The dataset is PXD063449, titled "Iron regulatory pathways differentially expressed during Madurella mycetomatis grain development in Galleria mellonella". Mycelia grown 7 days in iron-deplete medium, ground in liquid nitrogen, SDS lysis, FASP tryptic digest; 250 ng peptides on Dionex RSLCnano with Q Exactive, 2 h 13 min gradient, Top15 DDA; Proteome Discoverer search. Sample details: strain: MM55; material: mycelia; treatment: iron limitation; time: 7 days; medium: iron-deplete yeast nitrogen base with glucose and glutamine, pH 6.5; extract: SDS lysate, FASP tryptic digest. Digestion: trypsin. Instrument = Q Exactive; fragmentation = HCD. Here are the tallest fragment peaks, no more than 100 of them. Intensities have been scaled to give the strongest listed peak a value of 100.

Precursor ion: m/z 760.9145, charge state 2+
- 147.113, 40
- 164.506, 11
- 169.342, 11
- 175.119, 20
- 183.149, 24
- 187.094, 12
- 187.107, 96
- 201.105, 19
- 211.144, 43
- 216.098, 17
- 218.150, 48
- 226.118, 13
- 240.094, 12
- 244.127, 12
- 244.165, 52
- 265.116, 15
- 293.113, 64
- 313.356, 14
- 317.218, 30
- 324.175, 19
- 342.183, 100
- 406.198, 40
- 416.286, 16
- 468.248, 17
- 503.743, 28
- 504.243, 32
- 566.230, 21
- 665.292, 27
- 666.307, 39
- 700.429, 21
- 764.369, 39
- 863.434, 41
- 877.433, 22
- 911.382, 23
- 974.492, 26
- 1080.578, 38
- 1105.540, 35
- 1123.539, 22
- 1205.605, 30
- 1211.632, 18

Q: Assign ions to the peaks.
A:
147.113 → y1
218.150 → y2
317.218 → y3
416.286 → y4
700.429 → y8
1080.578 → y12
342.183 → b3
503.743 → b11²⁺
1105.540 → b12
324.175 → b3-H2O
201.105 → a2
504.243 → b11²⁺ isotope

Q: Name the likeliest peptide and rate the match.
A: MPLVGGHEGAGVVVAK (prob. 99%)

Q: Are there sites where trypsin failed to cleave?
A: Missed sites: 0.

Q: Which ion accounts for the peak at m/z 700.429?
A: At m/z 700.429 the ion is y8, which denotes the last 8 residues (GAGVVVAK), charge 1+.

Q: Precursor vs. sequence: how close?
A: Calculated m/z: 760.9163; error: -2.4 ppm.

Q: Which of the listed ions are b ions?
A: b3, b11 and b12.